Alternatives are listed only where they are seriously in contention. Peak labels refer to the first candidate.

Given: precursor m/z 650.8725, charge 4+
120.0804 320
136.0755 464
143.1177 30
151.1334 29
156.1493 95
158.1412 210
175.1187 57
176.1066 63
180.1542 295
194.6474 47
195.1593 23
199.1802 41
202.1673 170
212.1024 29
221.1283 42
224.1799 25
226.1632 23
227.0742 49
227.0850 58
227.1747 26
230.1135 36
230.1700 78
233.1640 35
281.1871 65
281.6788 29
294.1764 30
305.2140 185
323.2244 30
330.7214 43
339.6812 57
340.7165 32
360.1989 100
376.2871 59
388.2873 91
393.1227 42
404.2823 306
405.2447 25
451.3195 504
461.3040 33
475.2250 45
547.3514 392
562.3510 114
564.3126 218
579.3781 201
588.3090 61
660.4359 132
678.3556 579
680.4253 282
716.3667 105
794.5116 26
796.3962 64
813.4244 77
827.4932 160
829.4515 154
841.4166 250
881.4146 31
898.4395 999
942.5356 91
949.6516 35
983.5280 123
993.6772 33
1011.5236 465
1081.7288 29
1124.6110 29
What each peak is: 547.3514: b2, 305.2140: intact tag, 829.4515: y7, 660.4359: b3, 716.3667: y6, 360.1989: y3, 942.5356: y8, 588.3090: y5, 175.1187: y1, 475.2250: y4, 330.7214: b3^2+
Best candidate: NK(tmtpro)ILTATVDNANVLLQIDNAR, probability 0.90
Modifications: a TMTpro tag on K2; Elemental formula: C106[13C]7H195N31[15N]2O36; Calculated mass: 2599.4618 Da; Matched intensity: 16%; Bond coverage: 9 of 20; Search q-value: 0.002; From protein: Keratin, type I cytoskeletal 14 (KRT14, P02533); Protein's organism: Homo sapiens; Order not shown by the fragments: N1-K2, L4-V13, N19-A20

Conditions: The sample was sourced from Rattus norvegicus. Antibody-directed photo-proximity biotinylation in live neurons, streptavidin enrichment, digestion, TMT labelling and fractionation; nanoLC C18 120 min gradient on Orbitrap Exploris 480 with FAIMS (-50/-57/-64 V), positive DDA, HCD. Sample details: material: primary neurons. Digest: trypsin. Mass spectrometer: Orbitrap Exploris 480. Fragment m/z values are singly charged equivalents where a charge could be assigned, and as recorded otherwise.